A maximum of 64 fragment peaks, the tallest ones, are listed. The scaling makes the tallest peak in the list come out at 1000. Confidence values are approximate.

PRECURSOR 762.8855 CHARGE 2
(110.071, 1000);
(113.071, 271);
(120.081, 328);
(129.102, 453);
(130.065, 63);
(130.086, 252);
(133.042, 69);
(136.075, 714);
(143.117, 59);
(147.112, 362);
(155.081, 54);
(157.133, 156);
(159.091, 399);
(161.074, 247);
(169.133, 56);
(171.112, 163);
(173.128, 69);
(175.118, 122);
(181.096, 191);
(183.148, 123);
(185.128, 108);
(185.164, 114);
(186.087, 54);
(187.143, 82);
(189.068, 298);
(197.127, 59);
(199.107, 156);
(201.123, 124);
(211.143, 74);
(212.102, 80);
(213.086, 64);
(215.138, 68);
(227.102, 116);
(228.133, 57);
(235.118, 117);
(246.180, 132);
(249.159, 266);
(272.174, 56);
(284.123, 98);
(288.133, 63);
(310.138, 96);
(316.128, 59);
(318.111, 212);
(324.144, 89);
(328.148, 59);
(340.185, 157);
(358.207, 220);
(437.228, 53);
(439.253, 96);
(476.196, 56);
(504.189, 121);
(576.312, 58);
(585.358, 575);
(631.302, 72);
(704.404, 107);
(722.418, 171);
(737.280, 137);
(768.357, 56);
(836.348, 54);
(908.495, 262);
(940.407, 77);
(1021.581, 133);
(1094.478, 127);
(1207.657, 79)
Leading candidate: GMEWLWHPEIVK
ID confidence: 99%
PTMs: none; Error: -2.0 ppm; Explained intensity: 56%; Cleavages seen: 8 of 11; Species: Sparus aurata; Neutral mass: 1523.756 Da
Annotated peaks: 110.071 -> imm. H, 129.102 -> y1-H2O, 130.086 -> y1-NH3, 147.112 -> y1, 159.091 -> imm. W, 161.074 -> a2, 189.068 -> b2, 199.107 -> internal-PE-CO, 227.102 -> internal-PE, 235.118 -> internal-HP, 246.180 -> y2, 288.133 -> internal-EW-CO, 316.128 -> internal-EW, 318.111 -> b3, 324.144 -> internal-WH, 340.185 -> internal-PEI, 437.228 -> internal-LWH, 439.253 -> internal-PEIV, 476.196 -> a4, 504.189 -> b4, 585.358 -> y5, 704.404 -> y6-H2O, 722.418 -> y6, 908.495 -> y7, 940.407 -> b7, 1021.581 -> y8, 1207.657 -> y9

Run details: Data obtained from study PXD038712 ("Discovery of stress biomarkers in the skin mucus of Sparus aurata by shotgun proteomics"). The biological material was derived from Sparus aurata. Experimental condition: material: skin mucus; treatment: hypoxia. The proteins had been digested by trypsin. Measurements were performed with Q Exactive as the instrument.